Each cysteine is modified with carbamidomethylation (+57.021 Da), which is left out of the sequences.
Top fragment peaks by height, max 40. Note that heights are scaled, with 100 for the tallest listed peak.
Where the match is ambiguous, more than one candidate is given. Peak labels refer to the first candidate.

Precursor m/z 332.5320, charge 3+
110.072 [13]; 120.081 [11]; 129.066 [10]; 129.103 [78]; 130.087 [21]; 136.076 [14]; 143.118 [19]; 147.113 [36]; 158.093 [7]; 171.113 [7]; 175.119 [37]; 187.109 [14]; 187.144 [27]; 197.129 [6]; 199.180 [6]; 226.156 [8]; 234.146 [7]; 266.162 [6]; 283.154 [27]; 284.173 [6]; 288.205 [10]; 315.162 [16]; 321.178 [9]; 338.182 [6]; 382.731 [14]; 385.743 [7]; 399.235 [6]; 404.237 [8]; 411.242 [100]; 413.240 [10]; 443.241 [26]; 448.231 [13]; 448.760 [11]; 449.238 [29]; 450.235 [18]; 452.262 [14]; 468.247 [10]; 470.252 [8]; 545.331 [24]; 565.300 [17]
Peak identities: Imm-H at 110.072 | y1-H2O at 129.103 | y1-NH3 at 130.087 | a2 at 143.118 | y1 at 147.113 | b2 at 171.113 | y2-H2O at 266.162 | y2 at 284.173 | y7^2 at 413.240 | y8^2 at 448.760 | y3 at 470.252
Sequence: VAGGLKWHK
Confidence: 99%
PTMs: none
Chemical formula: C47H74N14O10
Calculated monoisotopic mass: 994.5712 Da
Share of listed intensity explained: 30%
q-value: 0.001
Organism: Bombyx mori

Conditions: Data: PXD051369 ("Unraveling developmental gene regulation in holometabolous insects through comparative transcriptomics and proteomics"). organism=Bombyx mori. Sample details: material: whole animal; time: pupa, day 3 post-pupation; stage: pupa. The proteins were cleaved with trypsin. Tandem mass spectra were obtained on Orbitrap Exploris 480 by means of HCD fragmentation.